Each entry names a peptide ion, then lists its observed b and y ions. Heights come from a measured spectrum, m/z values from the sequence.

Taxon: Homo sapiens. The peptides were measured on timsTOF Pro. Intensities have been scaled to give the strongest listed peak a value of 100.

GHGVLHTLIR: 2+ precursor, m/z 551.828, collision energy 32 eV
252.109 53 b3
502.335 35 y4
601.320 20 b6
639.394 40 y5
702.368 42 b7
752.478 41 y6
851.546 36 y7
908.568 100 y8

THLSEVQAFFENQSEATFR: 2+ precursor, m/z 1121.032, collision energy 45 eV
352.198 70 b3
494.272 100 y4
623.315 78 y5
795.400 95 b7
838.405 70 y7
866.437 71 b8
1228.559 70 y10
1375.628 37 y11

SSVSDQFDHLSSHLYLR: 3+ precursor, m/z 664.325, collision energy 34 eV
494.782 76 y8(2+)
563.312 55 y9(2+)
620.825 54 y10(2+)
694.359 100 y11(2+)
701.409 40 y5
758.389 56 y12(2+)
788.441 18 y6
815.902 56 y13(2+)
852.387 66 b15(2+)
859.418 55 y14(2+)
875.473 40 y7
988.557 31 y8
1116.496 55 b10
1125.616 35 y9
1515.770 29 y12

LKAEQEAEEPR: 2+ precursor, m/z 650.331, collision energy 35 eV
272.172 42 y2
313.223 84 b3
442.266 77 b4
530.257 100 y4
570.325 81 b5
601.294 94 y5
699.367 50 b6
730.337 74 y6
858.395 49 y7
899.447 73 b8
987.438 72 y8
1028.490 97 b9
1058.475 75 y9
1186.570 44 y10

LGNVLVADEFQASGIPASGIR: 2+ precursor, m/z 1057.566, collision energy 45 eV
285.156 22 b3
345.224 13 y3
384.224 10 b4
432.257 14 y4
497.308 20 b5
503.294 20 y5
596.377 15 b6
600.346 100 y6
667.414 18 b7
713.430 13 y7
770.452 7 y8
782.441 11 b8
857.484 27 y9
911.483 17 b9
928.521 26 y10
1056.580 17 y11
1058.552 33 b10
1186.610 11 b11
1203.648 3 y12
1257.647 13 b12
1332.691 31 y13
1344.679 8 b13
1447.718 15 y14
1514.785 7 b15
1518.755 15 y15
1617.823 11 y16

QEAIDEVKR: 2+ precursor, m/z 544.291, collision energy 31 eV
303.214 73 y2
402.282 70 y3
531.325 59 y4
646.352 100 y5
759.436 43 y6
830.473 68 y7

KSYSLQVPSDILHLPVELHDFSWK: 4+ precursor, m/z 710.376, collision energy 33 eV
333.192 58 y2
466.230 70 b4
553.280 63 b10(2+)
579.314 33 b5
682.320 41 y5
685.859 49 y11(2+)
707.372 51 b6
754.388 61 y12(2+)
810.930 67 y13(2+)
819.378 100 y6
867.472 64 y14(2+)
889.496 22 b16(2+)
924.986 42 y15(2+)
1017.028 58 y17(2+)
1061.505 23 y8

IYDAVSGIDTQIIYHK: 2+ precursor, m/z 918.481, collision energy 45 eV
277.155 62 b2
284.172 30 y2
392.182 67 b3
447.235 65 y3
463.219 67 b4
560.319 100 y4
562.287 96 b5
649.319 92 b6
673.403 51 y5
706.341 63 b7
819.425 52 b8
902.509 56 y7
1017.536 15 y8
1035.499 42 b10
1130.620 33 y9
1187.642 37 y10
1274.674 45 y11
1276.642 62 b12
1373.742 70 y12
1559.806 61 y14

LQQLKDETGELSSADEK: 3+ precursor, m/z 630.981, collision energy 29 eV
242.150 77 b2
549.251 50 y5
636.284 30 y6
704.826 84 y13(2+)
715.362 52 b13(2+)
749.368 100 y7
878.410 38 y8
935.432 55 y9
1036.479 34 y10
1142.569 52 b10

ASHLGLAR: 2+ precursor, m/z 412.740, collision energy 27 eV
296.135 45 b3
359.240 57 y3
416.262 40 y4
529.346 100 y5
650.362 46 b7
666.405 97 y6
753.437 51 y7